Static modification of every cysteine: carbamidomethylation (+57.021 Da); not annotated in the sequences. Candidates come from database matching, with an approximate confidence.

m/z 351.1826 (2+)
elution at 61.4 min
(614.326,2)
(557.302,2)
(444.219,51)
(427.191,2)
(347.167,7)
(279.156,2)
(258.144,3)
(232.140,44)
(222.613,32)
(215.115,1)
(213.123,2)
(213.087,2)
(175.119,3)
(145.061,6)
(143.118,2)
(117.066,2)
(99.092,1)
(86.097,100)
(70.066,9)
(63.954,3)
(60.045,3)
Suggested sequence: SGLPDGR
Conf.: confident
Modifications: none | Molecular formula: C28H48N10O11 | Bond coverage: 6 of 6 | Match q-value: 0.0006 | Measured neutral mass: 700.351 Da
Annotation: {"60.05": "a1", "70.07": "P immonium", "86.10": "L/I immonium", "117.07": "a2", "145.06": "b2", "175.12": "y1", "213.09": "internal PD", "215.12": "y2-NH3", "222.61": "y4 2+", "232.14": "y2", "258.14": "b3", "279.16": "y5 2+", "347.17": "y3", "427.19": "y4-NH3", "444.22": "y4", "557.30": "y5", "614.33": "y6"}

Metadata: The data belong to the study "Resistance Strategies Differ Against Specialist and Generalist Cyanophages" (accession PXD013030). Experimental condition: organism: Synechococcus; treatment: cyanophage infection. Digestion was done with trypsin. The mass spectrometer used was Q Exactive, with HCD as the fragmentation method.